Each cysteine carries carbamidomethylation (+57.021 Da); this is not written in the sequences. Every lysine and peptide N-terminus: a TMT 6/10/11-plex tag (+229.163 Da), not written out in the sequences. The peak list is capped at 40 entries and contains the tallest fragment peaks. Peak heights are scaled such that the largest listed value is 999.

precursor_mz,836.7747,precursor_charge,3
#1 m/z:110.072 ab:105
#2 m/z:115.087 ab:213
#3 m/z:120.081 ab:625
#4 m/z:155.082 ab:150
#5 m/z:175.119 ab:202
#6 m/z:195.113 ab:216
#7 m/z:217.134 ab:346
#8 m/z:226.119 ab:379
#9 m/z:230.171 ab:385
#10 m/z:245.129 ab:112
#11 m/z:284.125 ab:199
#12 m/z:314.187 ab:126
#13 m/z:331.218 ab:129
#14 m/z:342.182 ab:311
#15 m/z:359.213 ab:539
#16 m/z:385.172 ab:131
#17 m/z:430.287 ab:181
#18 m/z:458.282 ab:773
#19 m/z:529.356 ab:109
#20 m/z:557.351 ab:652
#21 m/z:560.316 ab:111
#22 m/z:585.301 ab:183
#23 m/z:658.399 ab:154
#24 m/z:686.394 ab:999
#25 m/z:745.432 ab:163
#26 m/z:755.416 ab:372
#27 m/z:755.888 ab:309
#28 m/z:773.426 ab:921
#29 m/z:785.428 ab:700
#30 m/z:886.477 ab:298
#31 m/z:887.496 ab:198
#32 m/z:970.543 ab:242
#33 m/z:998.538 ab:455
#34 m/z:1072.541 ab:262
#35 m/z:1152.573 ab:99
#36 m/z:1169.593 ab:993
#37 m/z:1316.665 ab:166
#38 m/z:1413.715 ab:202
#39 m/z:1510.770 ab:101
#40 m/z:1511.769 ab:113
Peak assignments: 120.081 immonium F | 155.082 int PG | 175.119 y1 | 195.113 int PP | 217.134 int PF-CO | 226.119 int PQ | 230.171 intact tag | 245.129 int PF | 284.125 int PGE | 331.218 a1 | 342.182 int PPF | 359.213 b1 | 385.172 int PGET | 430.287 a2 | 458.282 b2 | 529.356 a3 | 557.351 b3 | 560.316 y5 | 585.301 y11++ | 658.399 a4 | 686.394 b4 | 745.432 a5 | 755.416 b5-H2O | 755.888 y14++ | 773.426 b5 | 785.428 y7 | 886.477 y8 | 970.543 a7 | 998.538 b7 | 1072.541 y10 | 1152.573 y11-NH3 | 1169.593 y11 | 1316.665 y12 | 1413.715 y13 | 1510.770 y14 | 1511.769 y14 iso1
Peptide call: EVVESPQPPFPGETPQSGLQR
Est. probability: 99%
Modified residues: only the fixed ones
Precursor error: +6.5 ppm
Backbone bonds with an ion: 14 of 20
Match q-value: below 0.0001
Measured neutral mass: 2507.302 Da

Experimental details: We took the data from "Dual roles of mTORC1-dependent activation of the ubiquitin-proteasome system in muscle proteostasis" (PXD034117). The specimen is from Mus musculus. Gastrocnemius or tibialis anterior lysed in SDC, trypsin digested, TMT 10-plex labeled, high-pH fractionated into 12 fractions; nanoLC (EASY-nLC 1000, C18, 90 min gradient) on Q Exactive HF, HCD. The sample: material: skeletal muscle. For digestion, trypsin was used. For these measurements the instrument was Q Exactive HF.